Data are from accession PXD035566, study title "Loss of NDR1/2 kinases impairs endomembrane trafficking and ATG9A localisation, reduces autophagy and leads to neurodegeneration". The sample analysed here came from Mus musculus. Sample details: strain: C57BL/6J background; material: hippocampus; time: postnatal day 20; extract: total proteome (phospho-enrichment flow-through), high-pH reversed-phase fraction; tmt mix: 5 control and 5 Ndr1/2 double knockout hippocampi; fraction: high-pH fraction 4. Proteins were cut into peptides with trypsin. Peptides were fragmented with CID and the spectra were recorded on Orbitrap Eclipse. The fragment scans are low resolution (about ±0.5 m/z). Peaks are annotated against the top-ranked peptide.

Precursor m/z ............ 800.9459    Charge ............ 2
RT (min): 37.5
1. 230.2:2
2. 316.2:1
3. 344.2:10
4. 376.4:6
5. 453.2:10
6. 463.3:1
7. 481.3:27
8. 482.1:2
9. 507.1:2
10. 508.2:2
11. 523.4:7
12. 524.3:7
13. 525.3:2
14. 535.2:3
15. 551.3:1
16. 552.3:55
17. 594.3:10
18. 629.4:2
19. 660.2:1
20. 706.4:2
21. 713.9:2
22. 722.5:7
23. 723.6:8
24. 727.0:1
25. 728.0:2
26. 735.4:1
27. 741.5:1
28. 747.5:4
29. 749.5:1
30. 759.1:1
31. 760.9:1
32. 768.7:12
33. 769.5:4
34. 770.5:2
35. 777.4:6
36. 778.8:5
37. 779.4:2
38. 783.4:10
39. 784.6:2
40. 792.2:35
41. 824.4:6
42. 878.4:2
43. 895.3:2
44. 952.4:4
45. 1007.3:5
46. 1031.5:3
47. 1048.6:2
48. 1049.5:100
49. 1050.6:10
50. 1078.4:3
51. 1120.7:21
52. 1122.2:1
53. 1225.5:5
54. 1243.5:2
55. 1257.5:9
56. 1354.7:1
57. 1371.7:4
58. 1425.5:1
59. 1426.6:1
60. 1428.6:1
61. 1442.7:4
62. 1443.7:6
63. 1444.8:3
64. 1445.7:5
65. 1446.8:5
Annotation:
- 344.2: b1
- 376.4: y1
- 453.2: a2
- 481.3: b2
- 482.1: b2 iso1
- 523.4: y2
- 524.3: a3
- 535.2: b3-NH3
- 552.3: b3
- 594.3: y3
- 629.4: y10^2
- 723.6: y4
- 777.4: b6
- 792.2: prec-H2O^2
- 824.4: y5
- 895.3: y6
- 952.4: y7
- 1007.3: b8
- 1031.5: y8-H2O
- 1049.5: y8
- 1050.6: y8 iso1
- 1078.4: b9
- 1120.7: y9
- 1225.5: b10
- 1257.5: y10
Leading candidate: [+229.1629]-NHAPGATEAFK[+229.1629] (99%)
Modified residues: a TMT 6/10/11-plex tag on the N-terminus and a TMT 6/10/11-plex tag on K11
Calculated mass: 1599.8775 Da
Bond coverage: 10 of 10
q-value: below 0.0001
From protein: DnaJ homolog subfamily B member 12 (Dnajb12, Q9QYI4)
Residues: 143-153
Measured neutral mass: 1599.877 Da
Order not shown by the fragments: none